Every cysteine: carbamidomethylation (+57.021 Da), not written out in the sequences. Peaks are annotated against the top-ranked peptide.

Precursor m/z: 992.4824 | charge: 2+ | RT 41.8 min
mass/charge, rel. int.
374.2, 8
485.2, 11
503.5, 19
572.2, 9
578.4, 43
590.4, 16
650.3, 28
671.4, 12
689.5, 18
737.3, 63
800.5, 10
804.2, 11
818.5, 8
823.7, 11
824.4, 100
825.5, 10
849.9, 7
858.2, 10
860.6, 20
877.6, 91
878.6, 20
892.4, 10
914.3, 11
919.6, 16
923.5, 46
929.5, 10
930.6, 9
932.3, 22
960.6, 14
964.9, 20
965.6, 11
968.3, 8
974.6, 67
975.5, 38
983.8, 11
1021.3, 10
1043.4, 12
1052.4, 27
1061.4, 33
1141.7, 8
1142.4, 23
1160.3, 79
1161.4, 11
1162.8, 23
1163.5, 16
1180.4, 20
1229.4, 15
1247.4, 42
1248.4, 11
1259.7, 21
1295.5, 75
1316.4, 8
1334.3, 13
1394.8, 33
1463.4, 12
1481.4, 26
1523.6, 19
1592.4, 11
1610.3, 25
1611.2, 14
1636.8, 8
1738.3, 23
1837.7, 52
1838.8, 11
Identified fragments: 374.2 y3 +QVK, 650.3 y5 +FE, 737.3 y6 +S, 824.4 y7 +S, 923.5 y8 +V, 1052.4 y9 +E, 1180.4 y10 +Q, 1295.5 y11 +D, 1394.8 y12 +V, 1523.6 y13 +E, 1636.8 y14 +I, 818.5 y14 2+, 892.4 y15 2+ +M[Oxidation], 804.2 b7, 932.3 b8 +Q, 1061.4 b9 +E, 1160.3 b10 +V, 1247.4 b11 +S, 1334.3 b12 +S, 1481.4 b13 +F, 1837.7 b16 +EQV, 1163.5 y10-NH3, 572.2 b5-H2O, 671.4 b6-H2O, 914.3 b8-H2O, 1043.4 b9-H2O, 1142.4 b10-H2O, 1229.4 b11-H2O, 1316.4 b12-H2O, 1463.4 b13-H2O, 825.5 y7 13C, 1161.4 b10 13C, 1248.4 b11 13C, 1838.8 b16 13C
Call: SLM[Oxidation]IEVDQEVSSFEQVK
Posterior probability: 99%
Formula: C85H138N20O32S | Calculated mass: 1982.9507 Da | Precursor mass error: -0.2 ppm | Bonds covered: 14 of 16 | Taxon: Anaerotignum neopropionicum

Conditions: Species listed for the study: Acetobacterium wieringae and Anaerotignum neopropionicum DSM 3847. Sample details: strain: Acetobacterium wieringae strain JM + Anaerotignum neopropionicum DSM 3847; material: cell pellet; treatment: carbon monoxide with 20 mM acetate; medium: basal medium with 1 mM formate, 0.1 g/L yeast extract, 20 mM acetate, CO/N2/CO2 (50:30:20) headspace; time: day 15; extract: SDS lysate, in-gel trypsin digest; fraction: gel slice 2. Protease: trypsin. Acquired on LTQ Orbitrap with CID. Expect fragment mass errors of up to 0.5 m/z.